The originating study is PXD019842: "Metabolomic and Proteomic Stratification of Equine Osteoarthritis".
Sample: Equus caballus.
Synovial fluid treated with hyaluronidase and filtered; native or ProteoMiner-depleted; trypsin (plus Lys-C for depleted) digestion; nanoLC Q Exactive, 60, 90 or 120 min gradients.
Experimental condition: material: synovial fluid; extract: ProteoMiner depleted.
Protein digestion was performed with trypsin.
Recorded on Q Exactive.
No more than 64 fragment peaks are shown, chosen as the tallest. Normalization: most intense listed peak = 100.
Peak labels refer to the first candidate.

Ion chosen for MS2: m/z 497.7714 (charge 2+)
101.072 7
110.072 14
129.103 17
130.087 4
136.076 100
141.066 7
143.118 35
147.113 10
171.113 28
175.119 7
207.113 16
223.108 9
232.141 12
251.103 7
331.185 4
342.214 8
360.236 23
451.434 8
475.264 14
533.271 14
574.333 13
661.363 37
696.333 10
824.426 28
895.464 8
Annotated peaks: imm(Y) at 136.08; y6 at 661.36; a2 at 143.12; y7 at 824.43; b2 at 171.11; y3 at 360.24; y1-H2O at 129.10; y4 at 475.26; y5 at 574.33; y1 at 147.11; YS-CO internal at 223.11; y8 at 895.46; YS internal at 251.10; y1-NH3 at 130.09; y6²⁺ at 331.19
ID: VAYSVDGRK
Confidence: near certain, 99%
Other contenders: none
Elemental formula: C43H71N13O14
Precursor mass error: +3.9 ppm
Matched intensity: 77%
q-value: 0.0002
Observed mass: 993.528 Da